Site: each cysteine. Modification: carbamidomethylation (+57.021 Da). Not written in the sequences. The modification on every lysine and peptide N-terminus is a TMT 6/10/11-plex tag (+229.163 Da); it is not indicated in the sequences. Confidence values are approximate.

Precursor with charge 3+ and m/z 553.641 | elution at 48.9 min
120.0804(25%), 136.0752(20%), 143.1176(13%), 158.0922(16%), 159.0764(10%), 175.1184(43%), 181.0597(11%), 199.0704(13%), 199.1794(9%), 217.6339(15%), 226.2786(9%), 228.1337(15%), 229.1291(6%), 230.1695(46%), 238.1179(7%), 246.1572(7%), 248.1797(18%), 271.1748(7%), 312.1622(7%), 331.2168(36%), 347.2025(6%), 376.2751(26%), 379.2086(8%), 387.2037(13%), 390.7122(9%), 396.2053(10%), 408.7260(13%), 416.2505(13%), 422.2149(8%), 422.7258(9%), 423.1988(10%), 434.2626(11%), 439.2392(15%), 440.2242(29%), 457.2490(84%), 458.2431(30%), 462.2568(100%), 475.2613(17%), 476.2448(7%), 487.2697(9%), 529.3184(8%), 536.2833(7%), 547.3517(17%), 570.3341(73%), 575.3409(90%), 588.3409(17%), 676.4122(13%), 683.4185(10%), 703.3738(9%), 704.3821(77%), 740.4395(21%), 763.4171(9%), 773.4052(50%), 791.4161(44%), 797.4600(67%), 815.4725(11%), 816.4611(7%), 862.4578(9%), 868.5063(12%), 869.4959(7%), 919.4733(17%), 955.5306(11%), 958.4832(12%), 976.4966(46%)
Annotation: none made
Top candidate: no reliable match

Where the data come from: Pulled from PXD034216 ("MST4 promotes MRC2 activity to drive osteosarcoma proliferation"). Taxon: Homo sapiens. The sample: strain: SaOS-2; material: osteosarcoma cells; tmt mix: MST4 overexpression and empty vector control, three replicates each. The peptides result from digestion with trypsin. Instrument and fragmentation method: Orbitrap Fusion, HCD.